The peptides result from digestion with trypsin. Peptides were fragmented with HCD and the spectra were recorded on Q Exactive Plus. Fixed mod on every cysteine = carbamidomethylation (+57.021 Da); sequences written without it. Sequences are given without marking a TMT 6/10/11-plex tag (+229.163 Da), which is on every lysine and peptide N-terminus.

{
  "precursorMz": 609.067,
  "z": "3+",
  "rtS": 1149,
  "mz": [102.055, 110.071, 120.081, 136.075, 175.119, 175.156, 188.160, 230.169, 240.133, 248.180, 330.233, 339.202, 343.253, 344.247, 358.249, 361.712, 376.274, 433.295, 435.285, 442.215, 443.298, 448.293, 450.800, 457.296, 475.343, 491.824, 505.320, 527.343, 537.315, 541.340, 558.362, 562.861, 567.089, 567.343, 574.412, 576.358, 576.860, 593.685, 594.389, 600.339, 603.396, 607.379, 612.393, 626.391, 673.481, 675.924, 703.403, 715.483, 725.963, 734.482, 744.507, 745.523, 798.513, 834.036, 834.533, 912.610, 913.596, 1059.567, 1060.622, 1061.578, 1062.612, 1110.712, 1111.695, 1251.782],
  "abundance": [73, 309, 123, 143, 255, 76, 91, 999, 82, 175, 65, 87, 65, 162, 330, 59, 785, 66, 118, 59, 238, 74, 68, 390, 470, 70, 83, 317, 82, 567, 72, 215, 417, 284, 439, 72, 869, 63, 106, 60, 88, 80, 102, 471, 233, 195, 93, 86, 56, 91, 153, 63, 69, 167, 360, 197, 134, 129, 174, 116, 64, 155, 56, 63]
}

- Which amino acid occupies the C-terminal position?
  K, that is, lysine.

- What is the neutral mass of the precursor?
  Take the m/z, subtract 1.00728, multiply what remains by 3, and you get 1824.179 Da.

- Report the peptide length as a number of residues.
  Peptide length = 11 residues.

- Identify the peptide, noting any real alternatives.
  QKPTPAAVVVK
Estimated confidence: 0.99

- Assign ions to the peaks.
  230.169 = cleaved tag, 240.133 = PAA internal, 330.233 = a_1, 339.202 = PAAV internal, 358.249 = b_2^2, 376.274 = y_1, 448.293 = b_4-18^2, 457.296 = b_4^2, 475.343 = y_2, 541.340 = b_6^2, 574.412 = y_3, 576.860 = b_7^2, 603.396 = precursor-17^3, 626.391 = b_8^2, 673.481 = y_4, 675.924 = b_9^2, 715.483 = b_2, 725.963 = y_10-17^2, 734.482 = y_10^2, 744.507 = y_5, 798.513 = y_6-17, 912.610 = y_7, 913.596 = b_4, 1110.712 = y_9, 1251.782 = b_8

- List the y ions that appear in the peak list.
  y1, y2, y3, y4, y5, y7, y9 and y10.

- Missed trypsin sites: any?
  Missed cleavages: none.

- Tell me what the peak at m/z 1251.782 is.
  The annotation at m/z 1251.782 is b_8, which stands for the first 8 residues (QKPTPAAV), charge 1+.

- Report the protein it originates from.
  Gse1 coiled-coil protein (GSE1, A0A8V0XWG7), residues 1533 to 1543.